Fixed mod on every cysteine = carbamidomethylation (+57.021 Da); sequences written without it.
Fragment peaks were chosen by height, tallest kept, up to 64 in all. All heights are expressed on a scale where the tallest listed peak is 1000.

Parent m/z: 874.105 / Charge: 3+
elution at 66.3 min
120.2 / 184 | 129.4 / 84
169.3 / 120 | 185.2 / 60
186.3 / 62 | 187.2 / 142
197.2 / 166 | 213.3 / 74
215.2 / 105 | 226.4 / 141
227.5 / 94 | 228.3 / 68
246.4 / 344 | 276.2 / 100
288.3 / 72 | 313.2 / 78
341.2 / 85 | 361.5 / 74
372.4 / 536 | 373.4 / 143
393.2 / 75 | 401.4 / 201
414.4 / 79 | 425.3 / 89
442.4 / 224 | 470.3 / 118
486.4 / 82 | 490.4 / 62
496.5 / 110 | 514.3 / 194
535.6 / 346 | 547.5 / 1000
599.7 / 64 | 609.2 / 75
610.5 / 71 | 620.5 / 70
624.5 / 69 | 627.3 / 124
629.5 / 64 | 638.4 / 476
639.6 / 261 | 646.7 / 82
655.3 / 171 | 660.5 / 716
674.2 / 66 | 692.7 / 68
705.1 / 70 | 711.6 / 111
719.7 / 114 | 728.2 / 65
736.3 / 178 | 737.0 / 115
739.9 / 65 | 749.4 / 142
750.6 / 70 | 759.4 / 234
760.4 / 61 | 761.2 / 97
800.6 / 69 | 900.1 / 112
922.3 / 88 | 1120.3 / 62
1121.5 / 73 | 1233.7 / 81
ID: KVTLPVPDQEGQEEFYVLGEDAR via the M+1 peak
P(correct): 90%
Not ruled out: none
Modifications: none; Molecular formula: C116H179N29O40; Matched intensity: 40%; Backbone bonds with an ion: 9 of 22; Taxon: Mus musculus; Precursor neutral mass: 2619.293 Da (M+1 peak); Order not fixed by the main ion series: K1-L4, P5-E13, F15-Y16, A22-R23
Interpreted peaks: 120.2 imm(F), 246.4 y2+, 361.5 y3+, 425.3 b4-NH3+, 442.4 b4+, 490.4 y4+, 535.6 y9++, 547.5 y5+, 610.5 a6+, 620.5 b6-H2O+, 660.5 y6+, 711.6 b13++, 719.7 y12-H2O++, 759.4 y7+, 760.4 y7+ iso1, 922.3 b16-H2O++ or y8+

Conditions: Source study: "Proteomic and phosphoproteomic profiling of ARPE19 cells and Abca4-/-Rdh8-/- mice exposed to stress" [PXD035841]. The study covers Homo sapiens and Mus musculus. The proteins had been digested by trypsin. MS instrument: Orbitrap Fusion Lumos | fragmentation: HCD. Expect fragment mass errors of up to 0.5 m/z.